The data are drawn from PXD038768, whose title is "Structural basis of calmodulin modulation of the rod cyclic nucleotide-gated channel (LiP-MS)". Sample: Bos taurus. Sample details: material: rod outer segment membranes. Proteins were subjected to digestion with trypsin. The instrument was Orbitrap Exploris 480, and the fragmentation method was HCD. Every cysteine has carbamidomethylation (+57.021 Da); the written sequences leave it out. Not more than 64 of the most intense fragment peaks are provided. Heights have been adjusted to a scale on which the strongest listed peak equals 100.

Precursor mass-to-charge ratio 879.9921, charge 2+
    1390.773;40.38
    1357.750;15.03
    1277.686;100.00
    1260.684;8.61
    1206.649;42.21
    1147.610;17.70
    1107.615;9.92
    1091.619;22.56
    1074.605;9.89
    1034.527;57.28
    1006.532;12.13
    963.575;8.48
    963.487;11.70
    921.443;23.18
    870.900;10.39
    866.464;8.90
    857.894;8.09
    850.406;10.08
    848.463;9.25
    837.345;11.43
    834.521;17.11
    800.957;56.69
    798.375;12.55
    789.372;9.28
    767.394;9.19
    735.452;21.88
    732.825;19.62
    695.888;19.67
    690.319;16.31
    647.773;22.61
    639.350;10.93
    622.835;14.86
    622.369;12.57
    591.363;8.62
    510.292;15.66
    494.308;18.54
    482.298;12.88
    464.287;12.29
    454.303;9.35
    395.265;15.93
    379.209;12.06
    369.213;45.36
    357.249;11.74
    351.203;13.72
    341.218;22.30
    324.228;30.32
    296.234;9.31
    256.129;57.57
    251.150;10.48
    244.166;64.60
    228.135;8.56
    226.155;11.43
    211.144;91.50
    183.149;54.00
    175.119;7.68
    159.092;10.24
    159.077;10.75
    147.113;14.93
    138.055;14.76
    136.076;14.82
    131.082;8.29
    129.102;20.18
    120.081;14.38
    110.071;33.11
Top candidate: SAPLIADQEVLQHLPK (secure)
Mass error: +1.2 ppm; Intensity explained: 70%; Bonds covered: 13 of 15; Taxon: Bos taurus; Stretches of unproven order: S1-A2, Q8-E9
Annotation:
147.113	y1+
244.166	y2+
357.249	y3+
494.308	y4+
622.369	y5+
735.452	y6+
834.521	y7+
1091.619	y9+
1206.649	y10+
1277.686	y11+
639.350	y11++
1390.773	y12+
695.888	y12++
800.957	y14++
159.077	b2+
256.129	b3+
369.213	b4+
482.298	b5+
129.102	y1-H2O+
226.155	y2-H2O+
1074.605	y9-NH3+
351.203	b4-H2O+
464.287	b5-H2O+
131.082	a2+
228.135	a3+
341.218	a4+
454.303	a5+
183.149	internal-PL-CO
211.144	internal-PL
251.150	internal-HL
324.228	internal-PLI
379.209	internal-LQH
395.265	internal-APLI
510.292	internal-PLIAD
110.071	immonium H